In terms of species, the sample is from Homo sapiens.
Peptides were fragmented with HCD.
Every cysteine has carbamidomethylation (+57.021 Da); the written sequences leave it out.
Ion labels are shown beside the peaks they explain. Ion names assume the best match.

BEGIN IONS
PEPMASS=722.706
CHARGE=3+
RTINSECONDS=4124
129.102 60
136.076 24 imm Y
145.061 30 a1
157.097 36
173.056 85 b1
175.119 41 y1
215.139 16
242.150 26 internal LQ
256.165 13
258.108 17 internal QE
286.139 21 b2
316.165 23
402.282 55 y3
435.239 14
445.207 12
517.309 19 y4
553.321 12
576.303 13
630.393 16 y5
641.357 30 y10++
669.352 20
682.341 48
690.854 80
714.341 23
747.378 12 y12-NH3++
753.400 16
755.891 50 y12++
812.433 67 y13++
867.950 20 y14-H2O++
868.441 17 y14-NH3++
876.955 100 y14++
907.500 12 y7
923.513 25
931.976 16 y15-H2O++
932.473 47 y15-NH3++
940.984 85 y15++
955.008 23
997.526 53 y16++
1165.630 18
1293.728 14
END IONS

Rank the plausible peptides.
[Carbamyl]-ELQELNDRFANYIDKVR
P(correct): 99%

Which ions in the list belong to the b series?
b1 and b2.

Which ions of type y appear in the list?
y1, y3, y4, y5, y7, y10, y12, y13, y14, y15 and y16.

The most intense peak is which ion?
m/z 876.955 corresponds to y14++, i.e. the last 14 residues (ELNDRFANYIDKVR), charge 2+.

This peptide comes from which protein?
Vimentin (VIM, P08670), residues 106 to 122.